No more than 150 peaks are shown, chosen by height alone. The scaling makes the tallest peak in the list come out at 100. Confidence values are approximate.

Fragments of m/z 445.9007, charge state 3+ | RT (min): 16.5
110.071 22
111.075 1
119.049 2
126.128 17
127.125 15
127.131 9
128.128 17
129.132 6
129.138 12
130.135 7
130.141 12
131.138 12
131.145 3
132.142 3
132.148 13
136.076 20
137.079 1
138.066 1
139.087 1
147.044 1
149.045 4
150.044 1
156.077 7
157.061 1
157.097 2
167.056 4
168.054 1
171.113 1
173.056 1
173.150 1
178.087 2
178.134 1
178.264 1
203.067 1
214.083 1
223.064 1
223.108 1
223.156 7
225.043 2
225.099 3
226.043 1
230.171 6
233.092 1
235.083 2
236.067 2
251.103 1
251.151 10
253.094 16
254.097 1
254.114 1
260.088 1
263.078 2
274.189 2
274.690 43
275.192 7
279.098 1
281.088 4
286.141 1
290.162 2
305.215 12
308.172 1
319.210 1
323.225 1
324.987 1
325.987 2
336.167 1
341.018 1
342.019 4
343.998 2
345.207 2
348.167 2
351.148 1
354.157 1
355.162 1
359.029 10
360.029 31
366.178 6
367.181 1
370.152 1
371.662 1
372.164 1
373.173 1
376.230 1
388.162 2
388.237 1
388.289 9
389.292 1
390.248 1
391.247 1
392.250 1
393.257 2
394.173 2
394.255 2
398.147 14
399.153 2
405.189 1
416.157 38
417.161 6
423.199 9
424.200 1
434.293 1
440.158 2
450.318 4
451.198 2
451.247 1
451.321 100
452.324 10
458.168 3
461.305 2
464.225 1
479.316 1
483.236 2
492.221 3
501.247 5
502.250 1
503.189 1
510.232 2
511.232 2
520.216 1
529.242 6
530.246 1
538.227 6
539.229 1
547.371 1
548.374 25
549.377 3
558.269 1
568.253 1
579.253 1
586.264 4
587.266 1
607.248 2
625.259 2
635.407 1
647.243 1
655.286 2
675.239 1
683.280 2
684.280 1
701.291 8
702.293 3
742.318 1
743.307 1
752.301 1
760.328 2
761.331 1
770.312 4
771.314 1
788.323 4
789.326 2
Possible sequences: {"YDHLGDSPK(tmtpro)": "99%"}
Mods: a TMTpro tag on K9
Formula: C53[13C]7H91N13[15N]2O19
Calculated monoisotopic mass: 1334.6791 Da
Intensity explained: 74%
Cleavages seen: 7 of 8
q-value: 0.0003
Protein: NADH-ubiquinone oxidoreductase 75 kDa subunit, mitochondrial (Ndufs1, Q91VD9)
Location: 442-450
Species: Mus musculus
Peak labels: immonium H at 110.071; immonium H 13C at 111.075; reporter ion at 126.128; reporter ion at 127.125; reporter ion at 127.131; reporter ion at 128.128; reporter ion at 129.132; reporter ion at 129.138; reporter ion at 130.135; reporter ion at 130.141; reporter ion at 131.138; reporter ion at 131.145; reporter ion at 132.142; reporter ion at 132.148; immonium Y at 136.076; immonium Y 13C at 137.079; int LG at 171.113; int GD at 173.056; int DS at 203.067; int HL-28 at 223.156; int DH-28 at 225.099; a2 at 251.103; int HL at 251.151; int DH at 253.094; int DH 13C at 254.097; int GDS at 260.088; y2^2 at 274.690; y2^2 13C at 275.192; b2 at 279.098; int LGD at 286.141; whole tag at 305.215; int HLG at 308.172; b6^2 at 351.148; int DHL at 366.178; int DHL 13C at 367.181; int LGDS at 373.173; a3 at 388.162; b3-18 at 398.147; b3-18 13C at 399.153; b3 at 416.157; b3 13C at 417.161; int DHLG at 423.199; int DHLG 13C at 424.200; y1-17 at 434.293; y1 at 451.321; y1 13C at 452.324; a4 at 501.247; a4 13C at 502.250; b4 at 529.242; b4 13C at 530.246; y2 at 548.374; y2 13C at 549.377; a5 at 558.269; b5-18 at 568.253; b5 at 586.264; b5 13C at 587.266; y3 at 635.407; b6-18 at 683.280; b6-18 13C at 684.280; b6 at 701.291; b6 13C at 702.293; a7 at 760.328; a7 13C at 761.331; b7-18 at 770.312; b7-18 13C at 771.314; b7 at 788.323; b7 13C at 789.326

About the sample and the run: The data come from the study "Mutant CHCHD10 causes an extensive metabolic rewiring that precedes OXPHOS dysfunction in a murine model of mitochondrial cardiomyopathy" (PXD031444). In terms of species, the sample is from Mus musculus. Conditions of this sample: material: heart. Protein cleavage by trypsin. Fragmentation by HCD; spectra measured on Orbitrap Fusion Lumos.